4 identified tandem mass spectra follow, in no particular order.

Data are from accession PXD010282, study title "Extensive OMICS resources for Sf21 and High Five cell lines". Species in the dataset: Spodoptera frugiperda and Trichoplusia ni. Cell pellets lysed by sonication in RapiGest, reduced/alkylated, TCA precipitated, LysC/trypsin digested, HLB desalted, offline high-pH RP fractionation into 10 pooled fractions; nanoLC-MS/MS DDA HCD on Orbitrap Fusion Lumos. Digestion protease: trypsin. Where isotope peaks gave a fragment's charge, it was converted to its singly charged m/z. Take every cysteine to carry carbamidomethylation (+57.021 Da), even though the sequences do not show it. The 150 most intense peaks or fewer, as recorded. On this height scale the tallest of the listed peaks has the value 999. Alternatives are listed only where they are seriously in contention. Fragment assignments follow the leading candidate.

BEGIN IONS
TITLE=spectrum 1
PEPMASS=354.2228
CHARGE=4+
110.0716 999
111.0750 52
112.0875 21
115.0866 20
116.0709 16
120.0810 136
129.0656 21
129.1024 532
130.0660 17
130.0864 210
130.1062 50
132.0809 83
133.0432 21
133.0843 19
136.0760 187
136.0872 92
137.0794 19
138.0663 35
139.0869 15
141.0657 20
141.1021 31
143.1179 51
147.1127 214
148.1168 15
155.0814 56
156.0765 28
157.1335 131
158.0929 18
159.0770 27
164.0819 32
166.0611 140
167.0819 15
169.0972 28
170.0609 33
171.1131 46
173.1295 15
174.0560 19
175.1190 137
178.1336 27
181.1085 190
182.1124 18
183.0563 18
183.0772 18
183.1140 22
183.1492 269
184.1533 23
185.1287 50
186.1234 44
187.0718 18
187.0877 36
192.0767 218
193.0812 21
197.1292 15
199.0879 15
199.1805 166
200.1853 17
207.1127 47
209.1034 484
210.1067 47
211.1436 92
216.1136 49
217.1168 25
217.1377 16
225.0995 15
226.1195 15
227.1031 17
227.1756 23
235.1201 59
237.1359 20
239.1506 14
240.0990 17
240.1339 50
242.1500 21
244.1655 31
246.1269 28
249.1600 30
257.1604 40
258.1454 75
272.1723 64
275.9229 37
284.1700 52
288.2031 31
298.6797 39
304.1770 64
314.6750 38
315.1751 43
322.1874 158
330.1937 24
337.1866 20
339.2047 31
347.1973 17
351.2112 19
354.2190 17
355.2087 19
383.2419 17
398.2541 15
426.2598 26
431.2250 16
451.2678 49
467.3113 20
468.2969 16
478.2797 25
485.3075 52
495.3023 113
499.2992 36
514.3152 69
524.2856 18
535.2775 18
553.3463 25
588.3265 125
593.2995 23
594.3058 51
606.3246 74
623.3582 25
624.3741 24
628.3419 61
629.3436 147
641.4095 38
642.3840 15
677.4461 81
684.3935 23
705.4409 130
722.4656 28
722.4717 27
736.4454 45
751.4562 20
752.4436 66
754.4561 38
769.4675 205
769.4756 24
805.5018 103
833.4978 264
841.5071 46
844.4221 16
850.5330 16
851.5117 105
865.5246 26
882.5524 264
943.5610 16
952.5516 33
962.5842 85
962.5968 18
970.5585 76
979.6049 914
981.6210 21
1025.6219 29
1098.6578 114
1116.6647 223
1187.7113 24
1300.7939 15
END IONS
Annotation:
110.0716,imm H
111.0750,imm H 13C
112.0875,imm R-NH3
129.1024,y1-H2O
130.0864,y1-NH3
130.1062,y1-H2O 13C
147.1127,y1
148.1168,y1 13C
199.1805,a2
200.1853,a2 13C
227.1756,b2
257.1604,y6^3+
258.1454,y2-NH3
322.1874,internal-LAH
339.2047,internal-PLQ
398.2541,internal-LQR
485.3075,y4
495.3023,internal-PLQR
514.3152,b5-H2O
641.4095,y5
642.3840,y11-NH3^2+
705.4409,internal-PLQRPL
752.4436,y6-NH3
769.4675,y6
865.5246,y7-NH3
882.5524,y7
962.5842,y8-NH3
979.6049,y8
1116.6647,y9
1187.7113,y10
1300.7939,y11
Top hit: LLAHPLQRPLQK
Posterior probability: 99%

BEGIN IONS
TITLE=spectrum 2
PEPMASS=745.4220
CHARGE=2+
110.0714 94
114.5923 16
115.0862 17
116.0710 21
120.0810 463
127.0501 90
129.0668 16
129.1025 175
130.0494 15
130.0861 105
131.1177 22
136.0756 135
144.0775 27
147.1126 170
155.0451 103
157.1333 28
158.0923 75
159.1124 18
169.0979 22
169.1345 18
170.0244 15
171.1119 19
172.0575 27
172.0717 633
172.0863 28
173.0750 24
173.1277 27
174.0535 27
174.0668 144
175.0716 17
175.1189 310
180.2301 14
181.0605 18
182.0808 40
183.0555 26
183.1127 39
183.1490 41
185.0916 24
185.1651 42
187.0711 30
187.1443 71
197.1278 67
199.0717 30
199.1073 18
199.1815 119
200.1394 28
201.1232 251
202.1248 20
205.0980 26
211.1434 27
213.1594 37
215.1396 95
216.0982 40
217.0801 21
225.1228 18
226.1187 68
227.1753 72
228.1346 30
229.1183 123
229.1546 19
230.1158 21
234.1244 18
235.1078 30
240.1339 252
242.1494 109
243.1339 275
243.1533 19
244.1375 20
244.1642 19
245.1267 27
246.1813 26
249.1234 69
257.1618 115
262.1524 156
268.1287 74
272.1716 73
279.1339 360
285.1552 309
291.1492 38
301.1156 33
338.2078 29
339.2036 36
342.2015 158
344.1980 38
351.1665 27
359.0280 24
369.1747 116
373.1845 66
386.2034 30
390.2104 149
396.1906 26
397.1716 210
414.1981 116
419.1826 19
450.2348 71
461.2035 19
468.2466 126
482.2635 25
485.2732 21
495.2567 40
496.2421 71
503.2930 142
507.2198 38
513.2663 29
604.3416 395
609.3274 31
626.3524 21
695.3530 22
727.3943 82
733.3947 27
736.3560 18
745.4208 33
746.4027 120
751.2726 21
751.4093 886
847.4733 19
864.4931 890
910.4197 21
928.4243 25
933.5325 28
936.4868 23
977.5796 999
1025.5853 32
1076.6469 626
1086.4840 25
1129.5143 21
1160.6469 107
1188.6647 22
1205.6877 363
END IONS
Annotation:
120.0810,imm F
144.0775,a2
155.0451,b2-NH3
158.0923,y1-NH3
172.0717,b2
173.0750,b2 13C
175.1189,y1
185.1651,internal-VL-CO
187.1443,internal-TL-CO
197.1278,internal-TL-H2O
199.1815,internal-LL-CO
200.1394,internal-NL-CO
201.1232,internal-EV-CO
202.1248,internal-EV-CO 13C
213.1594,internal-VL
215.1396,internal-TL
216.0982,internal-QS
225.1228,internal-LE-H2O
227.1753,internal-LL
228.1346,internal-NL
229.1183,internal-EV
242.1494,internal-LQ
243.1339,internal-LE
243.1533,internal-LQ 13C
244.1375,internal-LE 13C
245.1267,y2-NH3
249.1234,internal-FT
257.1618,a3
262.1524,y2
268.1287,b3-NH3
285.1552,b3
342.2015,internal-LEV
373.1845,y3-NH3
386.2034,a4
390.2104,y3
396.1906,b4-H2O
397.1716,b4-NH3
414.1981,b4
485.2732,a5
495.2567,b5-H2O
496.2421,b5-NH3
503.2930,y4
513.2663,b5
604.3416,y5
609.3274,b6-NH3
626.3524,b6
733.3947,y6-H2O
745.4208,precursor^2+
751.4093,y6
847.4733,y7-NH3
864.4931,y7
977.5796,y8
1076.6469,y9
1188.6647,y10-NH3
1205.6877,y10
Top hit: GNLEVLLFTLQSR
Posterior probability: 99%

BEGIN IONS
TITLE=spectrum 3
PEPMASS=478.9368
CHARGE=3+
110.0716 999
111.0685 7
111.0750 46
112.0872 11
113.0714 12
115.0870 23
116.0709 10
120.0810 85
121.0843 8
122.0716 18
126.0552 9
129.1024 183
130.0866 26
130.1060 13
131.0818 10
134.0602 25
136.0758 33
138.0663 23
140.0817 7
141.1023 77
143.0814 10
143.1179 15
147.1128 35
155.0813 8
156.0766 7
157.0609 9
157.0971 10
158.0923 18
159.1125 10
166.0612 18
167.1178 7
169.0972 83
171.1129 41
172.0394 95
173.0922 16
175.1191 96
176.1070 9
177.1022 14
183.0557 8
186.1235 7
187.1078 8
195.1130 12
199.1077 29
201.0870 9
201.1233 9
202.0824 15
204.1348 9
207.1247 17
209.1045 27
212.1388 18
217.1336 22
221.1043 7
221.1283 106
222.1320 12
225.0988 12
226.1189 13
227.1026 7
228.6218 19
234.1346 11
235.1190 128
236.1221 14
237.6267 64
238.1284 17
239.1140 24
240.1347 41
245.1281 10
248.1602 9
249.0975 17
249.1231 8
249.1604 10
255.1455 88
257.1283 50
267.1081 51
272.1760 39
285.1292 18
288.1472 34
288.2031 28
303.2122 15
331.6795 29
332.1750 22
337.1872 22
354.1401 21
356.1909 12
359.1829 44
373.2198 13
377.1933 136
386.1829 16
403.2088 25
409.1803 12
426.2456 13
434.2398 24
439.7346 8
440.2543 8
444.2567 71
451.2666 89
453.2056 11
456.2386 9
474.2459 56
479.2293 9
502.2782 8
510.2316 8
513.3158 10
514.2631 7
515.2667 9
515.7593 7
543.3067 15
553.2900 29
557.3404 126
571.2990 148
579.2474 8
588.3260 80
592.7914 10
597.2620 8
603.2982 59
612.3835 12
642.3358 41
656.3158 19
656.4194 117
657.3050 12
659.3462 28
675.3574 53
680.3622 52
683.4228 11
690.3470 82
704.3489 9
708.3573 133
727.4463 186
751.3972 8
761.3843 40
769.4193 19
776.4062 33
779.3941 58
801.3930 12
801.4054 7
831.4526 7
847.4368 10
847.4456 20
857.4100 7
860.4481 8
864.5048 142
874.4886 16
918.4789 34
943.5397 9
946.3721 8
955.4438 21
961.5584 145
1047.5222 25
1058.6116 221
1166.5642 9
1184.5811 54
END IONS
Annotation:
110.0716,imm H
111.0750,imm H 13C
112.0872,imm R-NH3
115.0870,internal-AA-CO
141.1023,internal-PA-CO
143.0814,internal-AA
143.1179,internal-AV-CO
155.0813,internal-AT-H2O
158.0923,y1-NH3
167.1178,internal-PP-CO
169.0972,internal-PA
171.1129,internal-AV
173.0922,internal-AT
175.1191,y1
195.1130,internal-PP
199.1077,internal-TP
207.1247,a2
209.1045,internal-HA
228.6218,b5-H2O^2+
235.1190,b2
236.1221,b2 13C
237.6267,b5^2+
238.1284,b5^2+ 13C
240.1347,internal-PAA
255.1455,y2-NH3
288.1472,b3-H2O
337.1872,internal-PAAP
356.1909,y3-NH3
359.1829,b4-H2O
373.2198,y3
377.1933,b4
403.2088,internal-APPH
426.2456,y4-H2O
434.2398,internal-PAAPP
439.7346,b9^2+
444.2567,y4
456.2386,b5-H2O
474.2459,b5
502.2782,internal-PPHAV
543.3067,a6
553.2900,b6-H2O
557.3404,y5
571.2990,b6
680.3622,a7
690.3470,b7-H2O
708.3573,b7
727.4463,y7
751.3972,a8
761.3843,b8-H2O
779.3941,b8
860.4481,b9-H2O
864.5048,y8
943.5397,y9-H2O
961.5584,y9
1058.6116,y10
Top hit: HPAAPPHAVLATPR
Posterior probability: 99%

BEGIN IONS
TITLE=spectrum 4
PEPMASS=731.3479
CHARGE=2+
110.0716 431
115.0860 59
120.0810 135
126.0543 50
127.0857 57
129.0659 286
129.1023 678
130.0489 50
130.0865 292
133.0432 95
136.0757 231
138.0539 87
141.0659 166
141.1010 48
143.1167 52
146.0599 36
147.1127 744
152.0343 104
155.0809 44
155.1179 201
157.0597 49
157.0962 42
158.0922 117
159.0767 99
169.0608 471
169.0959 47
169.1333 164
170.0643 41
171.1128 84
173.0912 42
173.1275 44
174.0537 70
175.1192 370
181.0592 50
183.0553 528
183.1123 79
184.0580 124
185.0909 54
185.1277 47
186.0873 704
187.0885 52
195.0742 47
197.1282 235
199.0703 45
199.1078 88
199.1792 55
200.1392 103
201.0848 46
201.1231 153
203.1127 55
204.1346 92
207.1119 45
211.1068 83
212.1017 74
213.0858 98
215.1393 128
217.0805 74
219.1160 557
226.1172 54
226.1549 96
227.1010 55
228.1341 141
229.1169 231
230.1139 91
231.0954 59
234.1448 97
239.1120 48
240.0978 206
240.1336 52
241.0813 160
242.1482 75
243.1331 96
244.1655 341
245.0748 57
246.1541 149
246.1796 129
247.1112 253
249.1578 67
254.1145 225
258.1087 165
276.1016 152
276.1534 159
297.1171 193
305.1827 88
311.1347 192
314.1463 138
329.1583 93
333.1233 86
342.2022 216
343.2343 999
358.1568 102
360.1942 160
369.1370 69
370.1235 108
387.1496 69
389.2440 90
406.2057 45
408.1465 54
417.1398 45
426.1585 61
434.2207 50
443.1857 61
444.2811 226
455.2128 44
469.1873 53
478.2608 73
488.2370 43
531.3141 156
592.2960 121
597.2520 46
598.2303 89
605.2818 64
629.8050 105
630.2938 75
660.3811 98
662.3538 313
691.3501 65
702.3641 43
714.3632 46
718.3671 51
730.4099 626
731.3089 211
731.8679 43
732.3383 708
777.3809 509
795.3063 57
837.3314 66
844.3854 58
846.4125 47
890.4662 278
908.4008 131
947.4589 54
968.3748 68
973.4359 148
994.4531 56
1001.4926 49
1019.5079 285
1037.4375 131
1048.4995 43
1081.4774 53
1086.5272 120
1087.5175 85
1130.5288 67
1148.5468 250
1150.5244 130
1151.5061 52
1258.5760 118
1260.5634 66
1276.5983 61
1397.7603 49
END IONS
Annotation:
129.1023,y1-H2O
130.0865,y1-NH3
147.1127,y1
158.0922,a2
169.0608,b2-NH3
170.0643,b2-NH3 13C
186.0873,b2
187.0885,b2 13C
246.1796,y2
297.1171,b3-NH3
314.1463,b3
343.2343,y3
387.1496,internal-QEE
426.1585,b4-NH3
443.1857,b4
444.2811,y4
531.3141,y5
629.8050,y11-H2O^2+
630.2938,y11-NH3^2+
662.3538,y6
777.3809,y7
890.4662,y8
1001.4926,y9-H2O
1019.5079,y9
1148.5468,y10
1276.5983,y11
Top hit: GQQEEIDMSTPVK
Posterior probability: 99%